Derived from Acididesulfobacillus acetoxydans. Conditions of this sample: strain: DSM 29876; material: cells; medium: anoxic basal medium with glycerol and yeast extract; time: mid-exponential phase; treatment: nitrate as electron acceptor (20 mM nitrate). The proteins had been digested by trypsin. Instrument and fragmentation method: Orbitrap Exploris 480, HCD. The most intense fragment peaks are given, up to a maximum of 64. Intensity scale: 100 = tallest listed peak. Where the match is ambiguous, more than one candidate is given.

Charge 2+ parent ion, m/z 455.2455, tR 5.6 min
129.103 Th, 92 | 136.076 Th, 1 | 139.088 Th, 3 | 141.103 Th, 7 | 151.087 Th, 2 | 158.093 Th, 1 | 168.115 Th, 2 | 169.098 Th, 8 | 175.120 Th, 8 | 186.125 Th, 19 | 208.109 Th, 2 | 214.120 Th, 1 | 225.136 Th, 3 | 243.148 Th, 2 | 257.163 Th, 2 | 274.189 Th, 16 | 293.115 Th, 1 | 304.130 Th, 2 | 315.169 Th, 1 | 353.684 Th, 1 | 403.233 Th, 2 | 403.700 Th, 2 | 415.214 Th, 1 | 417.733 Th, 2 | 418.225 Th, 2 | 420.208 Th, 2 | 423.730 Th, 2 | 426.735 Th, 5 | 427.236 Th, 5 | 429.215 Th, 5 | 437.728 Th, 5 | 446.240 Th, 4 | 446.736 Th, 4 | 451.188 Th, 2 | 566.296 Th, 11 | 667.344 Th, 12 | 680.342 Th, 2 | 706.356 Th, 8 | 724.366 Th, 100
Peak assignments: y1 +R at 175.120 | y2 +V at 274.189 | y3 +E at 403.233 | y4 +Y at 566.296 | y5 +T at 667.344 | y6 +G at 724.366 | y7^2 +K at 426.735 | b2 +GK at 186.125 | b3 +G at 243.148 | y1-17 at 158.093 | y2-17 at 257.163 | y6-18 at 706.356 | y6-18^2 at 353.684 | y7-18^2 at 417.733 | y7-17^2 at 418.225 | b2-18 at 168.115 | b2-17 at 169.098 | b3-18 at 225.136 | precursor-18^2 at 446.240 | precursor-17^2 at 446.736 | int(YE) at 293.115 | int(GTYE) at 451.188 | Y immonium at 136.076 | y7^2 isotope at 427.236
Likeliest peptide: GKGTYEVR (high, 99%)
Molecular formula: C39H64N12O13 | Precursor mass error: +5.3 ppm | Matched intensity: 64% | Neutral mass: 908.476 Da | Order not shown by the fragments: none